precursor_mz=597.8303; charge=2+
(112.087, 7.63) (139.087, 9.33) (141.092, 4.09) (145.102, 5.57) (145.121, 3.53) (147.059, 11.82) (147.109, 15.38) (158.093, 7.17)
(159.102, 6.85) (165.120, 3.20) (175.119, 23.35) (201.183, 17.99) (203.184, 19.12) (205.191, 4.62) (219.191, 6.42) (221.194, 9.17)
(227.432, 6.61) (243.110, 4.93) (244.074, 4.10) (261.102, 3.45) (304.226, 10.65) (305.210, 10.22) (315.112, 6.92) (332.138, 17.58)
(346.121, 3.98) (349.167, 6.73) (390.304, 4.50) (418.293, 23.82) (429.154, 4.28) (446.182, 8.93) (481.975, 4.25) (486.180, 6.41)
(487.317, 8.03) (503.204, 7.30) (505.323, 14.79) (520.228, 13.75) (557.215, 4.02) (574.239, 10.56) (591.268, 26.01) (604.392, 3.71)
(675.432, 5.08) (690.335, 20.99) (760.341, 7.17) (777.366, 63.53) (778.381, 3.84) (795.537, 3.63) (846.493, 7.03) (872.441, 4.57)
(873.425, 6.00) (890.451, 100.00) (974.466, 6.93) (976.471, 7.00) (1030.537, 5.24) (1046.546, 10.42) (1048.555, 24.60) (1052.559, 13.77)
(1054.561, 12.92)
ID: (itraq8)-LSVAGNC(pam)R
Est. probability: 0.90
Precursor error: -2.8 ppm
Backbone bonds with an ion: 6 of 7
Precursor neutral mass: 1193.646 Da
Matched peaks:
mz,ion
112.09,R-NH3 immonium
158.09,y1-NH3
175.12,y1
243.11,int AGN
305.21,cleaved tag
332.14,y2-NH3
349.17,y2
390.30,a1
418.29,b1
446.18,y3-NH3
487.32,b2-H2O
503.20,y4-NH3
505.32,b2
520.23,y4
574.24,y5-NH3
591.27,y5
604.39,b3
675.43,b4
690.34,y6
760.34,y7-NH3
777.37,y7
846.49,b6

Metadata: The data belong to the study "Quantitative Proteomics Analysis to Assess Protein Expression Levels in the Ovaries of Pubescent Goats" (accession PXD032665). Derived from Capra hircus. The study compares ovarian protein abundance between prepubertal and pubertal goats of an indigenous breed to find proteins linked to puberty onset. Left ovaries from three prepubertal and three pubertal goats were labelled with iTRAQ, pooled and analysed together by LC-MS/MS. Recorded for this sample: strain: Anhui white goat; material: ovary; itraq mix: prepubertal and pubertal ovaries. The digesting enzyme was trypsin. Acquisition was done on Q Exactive HF.